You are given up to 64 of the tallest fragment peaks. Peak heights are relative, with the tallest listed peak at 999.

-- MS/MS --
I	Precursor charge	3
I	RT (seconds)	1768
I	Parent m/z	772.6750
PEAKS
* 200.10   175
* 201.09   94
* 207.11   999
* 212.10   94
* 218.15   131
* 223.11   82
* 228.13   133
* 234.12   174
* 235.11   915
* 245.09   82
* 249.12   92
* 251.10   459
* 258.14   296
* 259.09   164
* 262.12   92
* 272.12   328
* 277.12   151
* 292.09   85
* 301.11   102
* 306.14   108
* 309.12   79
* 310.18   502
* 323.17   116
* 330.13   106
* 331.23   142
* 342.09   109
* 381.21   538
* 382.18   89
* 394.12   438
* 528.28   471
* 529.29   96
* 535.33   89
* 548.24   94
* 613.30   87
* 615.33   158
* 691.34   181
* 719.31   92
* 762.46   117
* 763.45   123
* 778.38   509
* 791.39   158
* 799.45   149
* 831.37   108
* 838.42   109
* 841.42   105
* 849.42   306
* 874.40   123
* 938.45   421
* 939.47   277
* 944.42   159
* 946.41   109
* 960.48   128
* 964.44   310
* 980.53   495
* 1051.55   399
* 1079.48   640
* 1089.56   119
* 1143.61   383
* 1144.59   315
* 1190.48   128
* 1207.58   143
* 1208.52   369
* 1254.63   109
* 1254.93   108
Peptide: AYAQNEGLNFEDDASYFAYK
Posterior probability: 0.99
Modified residues: none; Formula: C105H142N24O36; Theoretical neutral mass: 2315.0019 Da; Mass error: +0.6 ppm; Matched intensity: 53%; Backbone bonds with an ion: 12 of 19; Species: Helicobacter pylori; Neutral mass: 2315.003 Da
Ion assignments: 310.18 = y2; 381.21 = y3; 528.28 = y4; 691.34 = y5; 778.38 = y6; 849.42 = y7; 964.44 = y8; 1079.48 = y9; 1208.52 = y10; 235.11 = b2; 306.14 = b3; 548.24 = b5; 944.42 = b9-NH3; 207.11 = a2; 200.10 = AQ internal; 223.11 = SY-CO internal; 228.13 = LN internal; 234.12 = NF-CO internal; 249.12 = FE-CO internal; 251.10 = SY internal; 262.12 = NF internal; 277.12 = FE internal; 301.11 = NEG internal; 382.18 = YFA internal; 529.29 = y4+i

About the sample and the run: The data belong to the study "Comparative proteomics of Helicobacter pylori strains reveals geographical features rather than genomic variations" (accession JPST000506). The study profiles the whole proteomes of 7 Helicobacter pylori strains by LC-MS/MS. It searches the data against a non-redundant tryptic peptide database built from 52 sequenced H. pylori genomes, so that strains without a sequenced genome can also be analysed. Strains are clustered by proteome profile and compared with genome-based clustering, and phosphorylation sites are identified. Recorded for this sample: organism: Helicobacter pylori. Protease: trypsin.